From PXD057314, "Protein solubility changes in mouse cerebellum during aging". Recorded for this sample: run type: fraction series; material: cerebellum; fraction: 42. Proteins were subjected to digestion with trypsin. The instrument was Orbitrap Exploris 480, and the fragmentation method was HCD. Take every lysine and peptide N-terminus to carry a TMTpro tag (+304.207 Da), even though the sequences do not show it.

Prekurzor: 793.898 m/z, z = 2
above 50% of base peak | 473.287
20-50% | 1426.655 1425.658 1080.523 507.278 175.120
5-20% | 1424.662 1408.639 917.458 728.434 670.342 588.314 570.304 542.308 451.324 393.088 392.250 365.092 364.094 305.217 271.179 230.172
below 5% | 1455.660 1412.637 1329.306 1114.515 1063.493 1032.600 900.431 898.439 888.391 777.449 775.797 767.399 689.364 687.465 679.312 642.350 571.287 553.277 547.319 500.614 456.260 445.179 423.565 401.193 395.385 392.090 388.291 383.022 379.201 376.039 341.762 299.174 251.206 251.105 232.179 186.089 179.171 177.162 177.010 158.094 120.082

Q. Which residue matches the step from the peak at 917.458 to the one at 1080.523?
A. Difference 163.065, in line with tyrosine (Y) (residue mass 163.063).

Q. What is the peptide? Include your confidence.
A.
1. SDYPMTDGQLR, secure

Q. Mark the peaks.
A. 175.120: y1; 473.287: y4; 588.314: y5; 689.364: y6; 917.458: y8; 1080.523: y9; 392.250: b1; 507.278: b2; 670.342: b3; 767.399: b4; 898.439: b5; 1114.515: b7; 158.094: y1-17; 271.179: y2-17; 456.260: y4-17; 570.304: y5-18; 571.287: y5-17; 900.431: y8-17; 1063.493: y9-17; 642.350: a3; 186.089: int. GQ; 299.174: int. GQL; 445.179: int. PMTD; 305.217: whole tag

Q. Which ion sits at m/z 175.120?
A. Peak at m/z 175.120, assigned y1: the last residue (R), charge 1+.

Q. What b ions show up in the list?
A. b1, b2, b3, b4, b5 and b7.